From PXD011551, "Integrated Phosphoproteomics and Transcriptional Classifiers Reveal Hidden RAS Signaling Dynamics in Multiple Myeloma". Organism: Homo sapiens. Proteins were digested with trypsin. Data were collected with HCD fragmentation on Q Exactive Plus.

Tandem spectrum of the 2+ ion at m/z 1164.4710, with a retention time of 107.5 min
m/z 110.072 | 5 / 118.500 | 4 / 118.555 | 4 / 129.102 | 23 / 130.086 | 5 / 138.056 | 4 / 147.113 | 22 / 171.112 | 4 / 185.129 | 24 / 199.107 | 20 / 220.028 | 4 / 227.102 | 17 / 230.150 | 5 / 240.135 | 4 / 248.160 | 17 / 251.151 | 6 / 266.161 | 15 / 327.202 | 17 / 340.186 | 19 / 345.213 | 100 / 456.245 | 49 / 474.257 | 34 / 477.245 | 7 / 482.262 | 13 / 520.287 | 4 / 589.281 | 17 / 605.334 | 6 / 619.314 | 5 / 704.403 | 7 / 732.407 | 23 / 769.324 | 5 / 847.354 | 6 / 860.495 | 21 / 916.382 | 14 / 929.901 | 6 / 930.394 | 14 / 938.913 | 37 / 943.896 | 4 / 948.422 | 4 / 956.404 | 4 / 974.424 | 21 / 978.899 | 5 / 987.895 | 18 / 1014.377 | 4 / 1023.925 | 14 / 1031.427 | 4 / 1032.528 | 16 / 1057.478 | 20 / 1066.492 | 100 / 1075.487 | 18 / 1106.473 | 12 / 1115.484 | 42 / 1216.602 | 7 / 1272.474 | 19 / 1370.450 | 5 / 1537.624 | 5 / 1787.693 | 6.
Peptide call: IAAPELHKGDS(+79.97)DS(+79.97)EEDEPTK
Confidence in the match: confident
Modified residues: phosphorylation on S11 and phosphorylation on S13; Share of listed intensity explained: 63%; Bond coverage: 12 of 19; Taxon: Homo sapiens; Residues the ladder does not order: I1-A2, A3-E5, L6-H7, G9-D10, S11-D12
Fragment assignments: 110.072 (immonium H) | 129.102 (y1-18) | 130.086 (y1-17) | 147.113 (y1) | 171.112 (internal PT-28) | 185.129 (b2) | 199.107 (internal PT) | 227.102 (internal PE) | 230.150 (y2-18) | 240.135 (internal AAP) | 248.160 (y2) | 251.151 (internal LH) | 266.161 (internal HK) | 327.202 (y3-18) | 340.186 (internal PEL) | 345.213 (y3) | 456.245 (y4-18) | 474.257 (y4) | 477.245 (internal PELH) | 482.262 (b5) | 589.281 (y5) | 732.407 (b7) | 847.354 (y7) | 860.495 (b8) | 916.382 (y8-98) | 987.895 (y17-98(2+)) | 1014.377 (y8) | 1031.427 (y9-98) | 1032.528 (b10) | 1115.484 (precursor-98(2+)) | 1216.602 (b12-98) | 1370.450 (y12-98)